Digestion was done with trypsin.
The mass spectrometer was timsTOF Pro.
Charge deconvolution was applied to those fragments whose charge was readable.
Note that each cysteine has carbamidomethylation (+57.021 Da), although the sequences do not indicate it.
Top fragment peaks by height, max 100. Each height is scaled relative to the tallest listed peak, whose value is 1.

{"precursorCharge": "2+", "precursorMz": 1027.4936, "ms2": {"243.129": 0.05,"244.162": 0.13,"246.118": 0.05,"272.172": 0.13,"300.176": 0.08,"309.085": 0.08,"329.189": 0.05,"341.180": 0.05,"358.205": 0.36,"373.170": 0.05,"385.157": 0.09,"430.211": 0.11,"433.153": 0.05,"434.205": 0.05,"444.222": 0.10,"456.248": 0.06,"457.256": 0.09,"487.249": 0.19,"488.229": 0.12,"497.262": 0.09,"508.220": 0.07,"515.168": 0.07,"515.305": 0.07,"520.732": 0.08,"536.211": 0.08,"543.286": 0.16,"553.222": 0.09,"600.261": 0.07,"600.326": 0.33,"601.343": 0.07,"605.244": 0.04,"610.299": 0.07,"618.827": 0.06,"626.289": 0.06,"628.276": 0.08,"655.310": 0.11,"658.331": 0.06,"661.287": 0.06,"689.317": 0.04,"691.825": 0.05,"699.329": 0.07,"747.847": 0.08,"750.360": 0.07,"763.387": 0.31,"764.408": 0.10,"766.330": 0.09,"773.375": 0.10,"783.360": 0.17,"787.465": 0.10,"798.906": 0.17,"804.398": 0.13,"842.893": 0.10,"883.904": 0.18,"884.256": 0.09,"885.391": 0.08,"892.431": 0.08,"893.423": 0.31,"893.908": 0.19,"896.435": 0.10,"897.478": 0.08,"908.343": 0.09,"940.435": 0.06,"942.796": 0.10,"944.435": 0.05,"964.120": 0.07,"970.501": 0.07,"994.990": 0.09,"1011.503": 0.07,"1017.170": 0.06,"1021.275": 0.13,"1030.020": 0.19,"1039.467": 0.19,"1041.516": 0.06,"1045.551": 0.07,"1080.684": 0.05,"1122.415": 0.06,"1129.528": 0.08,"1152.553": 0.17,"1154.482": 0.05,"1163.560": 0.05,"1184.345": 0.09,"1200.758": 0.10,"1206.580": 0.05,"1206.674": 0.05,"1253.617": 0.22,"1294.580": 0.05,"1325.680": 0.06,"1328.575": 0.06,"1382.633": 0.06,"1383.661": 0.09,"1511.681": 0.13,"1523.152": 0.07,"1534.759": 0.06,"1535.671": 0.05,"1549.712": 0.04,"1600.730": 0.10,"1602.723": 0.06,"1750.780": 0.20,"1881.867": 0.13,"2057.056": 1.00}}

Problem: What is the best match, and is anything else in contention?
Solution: GVIWSEETLM(+15.99)EYLENPK
Reliability: confident, 99%

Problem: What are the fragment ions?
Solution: y3 = 358.205; y5 = 600.326; y6 = 763.387; y10 = 1253.617; y8 = 1039.467; y4 = 487.249; y14-H2O++ = 883.904; y9 = 1152.553; b7-H2O = 783.360; b5 = 543.286; y2 = 244.162; y12 = 1511.681; y7 = 892.431; y12-NH3++ = 747.847; y11 = 1382.633; y15-H2O++ = 940.435; b4 = 456.248; y11++ = 691.825; y3-NH3 = 341.180; b13-H2O = 1549.712

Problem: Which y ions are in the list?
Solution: y2, y3, y4, y5, y6, y7, y8, y9, y10, y11 and y12.

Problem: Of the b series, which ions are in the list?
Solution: b4 and b5.